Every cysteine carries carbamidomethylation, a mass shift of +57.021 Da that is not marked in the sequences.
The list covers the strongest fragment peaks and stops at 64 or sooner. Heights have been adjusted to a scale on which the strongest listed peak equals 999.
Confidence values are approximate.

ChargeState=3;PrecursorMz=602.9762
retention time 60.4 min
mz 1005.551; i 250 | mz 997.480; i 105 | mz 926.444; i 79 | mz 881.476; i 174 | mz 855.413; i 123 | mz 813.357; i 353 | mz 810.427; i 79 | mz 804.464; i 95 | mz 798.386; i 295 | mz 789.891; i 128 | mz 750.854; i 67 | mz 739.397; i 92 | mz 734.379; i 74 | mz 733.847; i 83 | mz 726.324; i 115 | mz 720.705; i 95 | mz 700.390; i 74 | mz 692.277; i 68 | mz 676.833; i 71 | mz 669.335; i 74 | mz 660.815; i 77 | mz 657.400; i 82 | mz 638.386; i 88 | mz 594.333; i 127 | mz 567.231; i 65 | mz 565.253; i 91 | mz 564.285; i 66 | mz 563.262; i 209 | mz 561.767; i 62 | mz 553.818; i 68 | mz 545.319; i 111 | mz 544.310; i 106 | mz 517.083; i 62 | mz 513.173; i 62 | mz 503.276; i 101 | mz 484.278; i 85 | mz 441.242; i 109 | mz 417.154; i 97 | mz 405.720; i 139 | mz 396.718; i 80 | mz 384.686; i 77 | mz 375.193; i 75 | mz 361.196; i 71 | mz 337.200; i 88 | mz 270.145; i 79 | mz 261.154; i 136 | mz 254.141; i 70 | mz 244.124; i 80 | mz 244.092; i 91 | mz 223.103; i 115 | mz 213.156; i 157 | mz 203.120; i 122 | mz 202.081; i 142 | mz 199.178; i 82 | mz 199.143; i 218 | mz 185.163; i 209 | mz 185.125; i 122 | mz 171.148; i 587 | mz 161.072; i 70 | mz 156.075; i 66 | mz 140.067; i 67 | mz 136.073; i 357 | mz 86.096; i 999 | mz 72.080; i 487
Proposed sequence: IINEPTAAALSYGMNNK (prob. 99%)
Modifications: none | Molecular formula: C78H127N21O26S | Calculated mass: 1805.8982 Da | Precursor error: +4.7 ppm | Intensity explained: 37% | Cleavages seen: 10 of 16
Interpreted peaks: 86.10: L/I immonium | 136.07: Y immonium | 199.18: a2 | 261.15: y2 | 270.15: PTA internal | 375.19: y3 | 417.15: GMNN internal | 561.77: y11-17^2+ | 563.26: y5 | 660.82: y13-17^2+ | 669.34: y13^2+ | 726.32: y6 | 733.85: y14^2+ | 739.40: b7 | 810.43: b8 | 813.36: y7 | 881.48: b9 | 926.44: y8 | 997.48: y9

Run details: Organism of origin: Morus alba. Recorded for this sample: material: suspension culture cells; extract: total protein, phenol extraction, tryptic digest. The digest was prepared with trypsin. Fragmentation by CID; spectra measured on 6550 iFunnel Q-TOF LC/MS.